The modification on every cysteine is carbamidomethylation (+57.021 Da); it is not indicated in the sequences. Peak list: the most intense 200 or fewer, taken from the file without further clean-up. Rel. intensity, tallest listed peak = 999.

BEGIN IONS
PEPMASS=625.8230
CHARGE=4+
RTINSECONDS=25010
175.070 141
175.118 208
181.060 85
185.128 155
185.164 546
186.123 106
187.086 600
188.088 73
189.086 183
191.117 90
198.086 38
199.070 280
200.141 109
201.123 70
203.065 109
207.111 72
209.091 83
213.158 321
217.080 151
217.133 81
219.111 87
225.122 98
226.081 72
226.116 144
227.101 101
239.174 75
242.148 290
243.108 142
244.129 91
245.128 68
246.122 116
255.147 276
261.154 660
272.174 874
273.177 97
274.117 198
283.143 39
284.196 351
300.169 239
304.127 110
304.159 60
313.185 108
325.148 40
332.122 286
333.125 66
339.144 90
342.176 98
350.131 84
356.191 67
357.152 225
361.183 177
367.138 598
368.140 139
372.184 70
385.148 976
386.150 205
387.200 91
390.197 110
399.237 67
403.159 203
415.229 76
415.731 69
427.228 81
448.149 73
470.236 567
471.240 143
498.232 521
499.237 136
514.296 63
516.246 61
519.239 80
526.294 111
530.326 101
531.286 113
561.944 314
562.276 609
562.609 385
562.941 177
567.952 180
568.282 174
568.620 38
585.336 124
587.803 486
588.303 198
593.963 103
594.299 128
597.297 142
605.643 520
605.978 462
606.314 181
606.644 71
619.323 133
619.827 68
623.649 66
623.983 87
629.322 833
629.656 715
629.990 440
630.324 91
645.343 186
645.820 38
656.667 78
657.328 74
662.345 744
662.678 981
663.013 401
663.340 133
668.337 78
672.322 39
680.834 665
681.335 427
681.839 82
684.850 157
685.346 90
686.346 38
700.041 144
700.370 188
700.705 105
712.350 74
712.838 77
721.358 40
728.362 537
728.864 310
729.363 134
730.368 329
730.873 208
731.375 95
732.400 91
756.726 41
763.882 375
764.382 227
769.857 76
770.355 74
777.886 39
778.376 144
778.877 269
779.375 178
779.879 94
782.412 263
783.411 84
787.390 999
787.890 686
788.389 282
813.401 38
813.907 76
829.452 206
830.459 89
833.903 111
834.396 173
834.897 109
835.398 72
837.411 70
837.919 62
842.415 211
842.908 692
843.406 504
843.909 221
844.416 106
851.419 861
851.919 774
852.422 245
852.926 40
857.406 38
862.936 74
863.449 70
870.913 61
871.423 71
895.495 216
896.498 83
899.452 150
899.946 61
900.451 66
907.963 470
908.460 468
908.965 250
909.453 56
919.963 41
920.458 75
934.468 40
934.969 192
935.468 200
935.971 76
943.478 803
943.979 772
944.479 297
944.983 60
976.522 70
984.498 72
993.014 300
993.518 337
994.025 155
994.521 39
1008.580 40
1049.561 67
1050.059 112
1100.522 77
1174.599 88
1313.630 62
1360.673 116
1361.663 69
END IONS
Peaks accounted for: 261.15 = y2 +NK, 390.20 = y3 +E, 519.24 = y4 +E, 1174.60 = y9, 587.80 = y9^2, 1360.67 = y11 +AD, 680.83 = y11^2, 730.37 = y12^2 +V, 787.39 = y13^2 +N, 851.42 = y14^2 +Q, 567.95 = y14^3, 907.96 = y15^2 +I, 605.64 = y15^3, 943.48 = y16^2 +A, 629.32 = y16^3, 993.01 = y17^2 +V, 662.35 = y17^3, 1049.56 = y18^2 +I, 700.04 = y18^3, 217.08 = b2 +ES, 403.16 = b3 +W, 516.25 = b4 +I, 244.13 = y2-NH3, 372.18 = y3-H2O, 187.09 = y3-NH3^2, 672.32 = y11-NH3^2, 721.36 = y12-H2O^2, 778.88 = y13-NH3^2, 842.42 = y14-H2O^2, 842.91 = y14-NH3^2, 899.45 = y15-NH3^2, 934.47 = y16-H2O^2, 934.97 = y16-NH3^2, 984.50 = y17-NH3^2, 199.07 = b2-H2O, 385.15 = b3-H2O, 498.23 = b4-H2O, 597.30 = b5-H2O, 668.34 = b6-H2O, 189.09 = a2, 185.13 = int AI, 185.16 = int IV-CO, 213.16 = int IV, 242.15 = int IQ, 243.11 = int QN, 246.12 = int SW-CO, 272.17 = int WI-CO, 274.12 = int SW, 284.20 = int IVA, 300.17 = int WI, 313.19 = int AIQ, 342.18 = int QNV, 356.19 = int IQN, 387.20 = int SWI, 399.24 = int WIV, 427.23 = int AIQN, 273.18 = int WI-CO iso1, 386.15 = b3-H2O iso1, 499.24 = b4-H2O iso1, 568.28 = y14^3 iso1, 568.62 = y14^3 iso2, 588.30 = y9^2 iso1, 605.98 = y15^3 iso1, 606.31 = y15^3 iso2, 606.64 = y15^3 iso3, 629.66 = y16^3 iso1, 629.99 = y16^3 iso2, 630.32 = y16^3 iso3, 662.68 = y17^3 iso1, 663.01 = y17^3 iso2, 681.34 = y11^2 iso1, 681.84 = y11^2 iso2, 700.37 = y18^3 iso1, 700.71 = y18^3 iso2, 730.87 = y12^2 iso1, 731.38 = y12^2 iso2, 779.38 = y13-NH3^2 iso1, 779.88 = y13-NH3^2 iso2, 787.89 = y13^2 iso1, 788.39 = y13^2 iso2, 843.41 = y14-NH3^2 iso1, 843.91 = y14-NH3^2 iso2, 844.42 = y14-NH3^2 iso3, 851.92 = y14^2 iso1, 852.42 = y14^2 iso2, 852.93 = y14^2 iso3, 899.95 = y15-NH3^2 iso1, 900.45 = y15-NH3^2 iso2, 908.46 = y15^2 iso1, 908.97 = y15^2 iso2, 935.47 = y16-NH3^2 iso1, 935.97 = y16-NH3^2 iso2, 943.98 = y16^2 iso1, 944.48 = y16^2 iso2, 944.98 = y16^2 iso3, 993.52 = y17^2 iso1, 994.03 = y17^2 iso2, 994.52 = y17^2 iso3, 1050.06 = y18^2 iso1
Possible peptides:
1. ESWIVAIQNVADKLREEEENK - 99%
Modifications: none; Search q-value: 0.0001
Likely interfering peptide: DSFASMNDILHDLLER [z=3] - 175.12 = y1, 203.07 = b2, 304.16 = y2, 350.13 = b3, 530.33 = y4, 782.41 = y6, 895.50 = y7, 1008.58 = y8

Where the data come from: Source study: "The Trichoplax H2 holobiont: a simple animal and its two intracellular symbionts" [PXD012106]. Material from Trichoplax sp. H2 was analysed. The sample: material: whole animals. Digestion enzyme: trypsin. Fragment spectra were generated by HCD and measured on Q Exactive.